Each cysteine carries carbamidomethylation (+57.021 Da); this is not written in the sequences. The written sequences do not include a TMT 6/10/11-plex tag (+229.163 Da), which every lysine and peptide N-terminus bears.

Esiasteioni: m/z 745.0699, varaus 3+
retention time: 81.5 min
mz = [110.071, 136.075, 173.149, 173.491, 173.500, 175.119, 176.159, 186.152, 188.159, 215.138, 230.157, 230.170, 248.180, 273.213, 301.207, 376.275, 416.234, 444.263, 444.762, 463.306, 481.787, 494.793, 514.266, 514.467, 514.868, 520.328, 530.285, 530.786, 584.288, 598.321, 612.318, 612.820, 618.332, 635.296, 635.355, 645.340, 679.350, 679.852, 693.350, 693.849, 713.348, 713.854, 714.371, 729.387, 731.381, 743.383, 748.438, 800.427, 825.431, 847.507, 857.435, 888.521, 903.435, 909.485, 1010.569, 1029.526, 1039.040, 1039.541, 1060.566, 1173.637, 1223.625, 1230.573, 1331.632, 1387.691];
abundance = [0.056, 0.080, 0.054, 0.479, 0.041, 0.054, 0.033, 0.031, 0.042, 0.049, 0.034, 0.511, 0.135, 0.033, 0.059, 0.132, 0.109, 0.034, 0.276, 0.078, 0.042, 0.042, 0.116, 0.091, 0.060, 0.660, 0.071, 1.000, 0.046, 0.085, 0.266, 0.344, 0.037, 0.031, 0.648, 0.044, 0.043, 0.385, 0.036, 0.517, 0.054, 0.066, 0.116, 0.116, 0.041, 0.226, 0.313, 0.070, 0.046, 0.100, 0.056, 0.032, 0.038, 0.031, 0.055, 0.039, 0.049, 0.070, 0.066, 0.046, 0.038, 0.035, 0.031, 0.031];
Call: ADKDGDYYVIN[Deamidated]GSK - secure, 99%
Formula: C91[13C]12H160N19[15N]3O32
Precursor error: -0.2 ppm
Backbone bonds with an ion: 11 of 13
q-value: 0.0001
Observed mass: 2232.188 Da
Residues whose order the peaks leave open: K3-D4, G5-D6
Ions assigned: 136.075 (Imm-Y) | 230.170 (tag ion) | 273.213 (a1) | 301.207 (b1) | 376.275 (y1) | 416.234 (b2) | 444.762 (b4++) | 463.306 (y2) | 520.328 (y3) | 530.786 (b6++) | 612.318 (b7++) | 612.820 (b7++ isotope) | 618.332 (y4-NH3) | 635.355 (y4) | 645.340 (int. DKDG) | 693.849 (b8++) | 743.383 (b9++) | 748.438 (y5) | 847.507 (y6) | 857.435 (b11++) | 888.521 (b4) | 909.485 (y12++) | 1010.569 (y7) | 1060.566 (b6) | 1173.637 (y8) | 1223.625 (b7)

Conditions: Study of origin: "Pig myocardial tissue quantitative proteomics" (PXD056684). Species of origin: Sus scrofa domesticus. Sample details: strain: Large White; material: myocardial tissue. Protease: trypsin. The peptide ions were fragmented by HCD; the mass spectrometer was Orbitrap Fusion.